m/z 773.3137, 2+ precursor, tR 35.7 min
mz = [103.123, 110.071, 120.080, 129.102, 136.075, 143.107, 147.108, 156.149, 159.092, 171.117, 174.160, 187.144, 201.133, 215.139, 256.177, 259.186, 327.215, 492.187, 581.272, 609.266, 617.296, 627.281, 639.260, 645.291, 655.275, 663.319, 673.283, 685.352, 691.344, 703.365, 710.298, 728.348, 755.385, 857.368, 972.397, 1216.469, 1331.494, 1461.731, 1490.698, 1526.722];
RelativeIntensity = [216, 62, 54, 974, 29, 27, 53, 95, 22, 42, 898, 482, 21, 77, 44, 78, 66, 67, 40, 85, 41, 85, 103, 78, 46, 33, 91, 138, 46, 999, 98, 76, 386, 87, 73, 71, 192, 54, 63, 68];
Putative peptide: TLDDEDFAFDDDK
Est. probability: 0.99
Lower-ranked matches: -
Elemental formula: C66H92N14O29; Matched intensity: 36%; Backbone bonds with an ion: 7 of 12; Stretches of unproven order: T1-L2, D4-E5, D10-K13
Marked peaks: 492.187 y4 | 639.260 y5 | 710.298 y6 | 857.368 y7 | 972.397 y8 | 1216.469 y10 | 1331.494 y11 | 215.139 b2 | 129.102 y1-H2O | 187.144 a2 | 120.080 imm(F)

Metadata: The protease here was trypsin.